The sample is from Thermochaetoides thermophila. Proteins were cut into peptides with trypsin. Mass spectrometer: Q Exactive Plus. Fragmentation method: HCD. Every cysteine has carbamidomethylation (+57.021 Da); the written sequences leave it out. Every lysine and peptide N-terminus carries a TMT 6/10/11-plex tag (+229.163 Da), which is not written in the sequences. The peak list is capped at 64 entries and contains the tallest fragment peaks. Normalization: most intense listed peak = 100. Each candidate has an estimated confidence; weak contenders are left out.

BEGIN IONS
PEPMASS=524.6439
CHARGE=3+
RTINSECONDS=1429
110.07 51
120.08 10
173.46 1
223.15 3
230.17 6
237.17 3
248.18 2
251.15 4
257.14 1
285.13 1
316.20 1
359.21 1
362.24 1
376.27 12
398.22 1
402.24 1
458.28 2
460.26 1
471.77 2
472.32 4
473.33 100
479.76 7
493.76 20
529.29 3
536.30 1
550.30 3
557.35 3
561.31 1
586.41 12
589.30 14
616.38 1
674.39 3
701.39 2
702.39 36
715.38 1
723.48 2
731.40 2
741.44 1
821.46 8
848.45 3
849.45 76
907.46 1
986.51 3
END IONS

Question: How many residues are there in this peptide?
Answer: 9 residues.

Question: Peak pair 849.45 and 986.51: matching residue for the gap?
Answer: For a gap of 137.06, the match is histidine (H), with residue mass 137.06.

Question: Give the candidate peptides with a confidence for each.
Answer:
1. ETELFHLPK [99%]

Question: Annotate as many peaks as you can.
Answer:
- imm H, 110.07
- imm F, 120.08
- int. HL-CO, 223.15
- tag ion, 230.17
- y2²⁺, 237.17
- int. HL, 251.15
- int. FH-CO, 257.14
- int. FH, 285.13
- b1, 359.21
- y4²⁺, 362.24
- y1, 376.27
- int. LFH, 398.22
- b2, 460.26
- y2, 473.33
- b6²⁺, 493.76
- b7²⁺, 550.30
- a3, 561.31
- y3, 586.41
- b3, 589.30
- a4, 674.39
- b4, 702.39
- a5, 821.46
- b5, 849.45
- b6, 986.51

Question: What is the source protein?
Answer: Glutamine-dependent NAD(+) synthetase (CTHT_0066730, G0SGL2, Chaetomium thermophilum), residues 137 to 145.

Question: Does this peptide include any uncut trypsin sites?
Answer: It has none.

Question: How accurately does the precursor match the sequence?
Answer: Theoretical m/z = 524.6448, thus error = -1.7 ppm.

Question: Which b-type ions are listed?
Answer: b1, b2, b3, b4, b5, b6 and b7.